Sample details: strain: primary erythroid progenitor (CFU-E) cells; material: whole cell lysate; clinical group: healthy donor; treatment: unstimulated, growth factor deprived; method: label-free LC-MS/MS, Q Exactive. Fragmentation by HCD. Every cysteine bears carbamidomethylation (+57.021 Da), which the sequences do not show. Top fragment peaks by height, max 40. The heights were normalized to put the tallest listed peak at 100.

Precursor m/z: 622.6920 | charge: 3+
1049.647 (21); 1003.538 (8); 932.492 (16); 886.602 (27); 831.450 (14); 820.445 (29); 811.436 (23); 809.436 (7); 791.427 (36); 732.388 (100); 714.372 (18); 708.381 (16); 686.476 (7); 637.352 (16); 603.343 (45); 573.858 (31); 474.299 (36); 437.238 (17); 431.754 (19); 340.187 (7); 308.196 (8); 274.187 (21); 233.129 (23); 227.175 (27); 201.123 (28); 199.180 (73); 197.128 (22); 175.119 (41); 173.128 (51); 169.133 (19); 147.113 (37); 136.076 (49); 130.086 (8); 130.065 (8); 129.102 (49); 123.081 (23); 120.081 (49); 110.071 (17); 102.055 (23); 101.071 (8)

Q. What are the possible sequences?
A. LLPPLESLATVEETVVR
Reliability: 99%

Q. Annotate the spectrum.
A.
- 102.055: E immonium
- 173.128: int. SL-CO
- 175.119: y(1)
- 199.180: a(2)
- 201.123: int. SL
- 227.175: b(2)
- 274.187: y(2)
- 308.196: int. LPP
- 340.187: int. PLE
- 437.238: int. PPLE
- 474.299: y(4)
- 603.343: y(5)
- 637.352: int. PPLESL
- 714.372: y(6)-H2O
- 732.388: y(6)
- 811.436: y(15)-H2O^2
- 820.445: y(15)^2
- 831.450: y(7)
- 932.492: y(8)
- 1003.538: y(9)

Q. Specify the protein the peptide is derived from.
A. Serine/threonine-protein phosphatase 2A 65 kDa regulatory subunit A alpha isoform (PPP2R1A, P30153), residues 89 to 105.

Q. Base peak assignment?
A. The identity of the m/z 732.388 peak is y(6): the last 6 residues (EETVVR), charge 1+.

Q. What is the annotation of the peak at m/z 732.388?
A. Ion y(6) is the peak at m/z 732.388: the last 6 residues (EETVVR), charge 1+.

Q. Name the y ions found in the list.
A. y1, y2, y4, y5, y6, y7, y8, y9 and y15.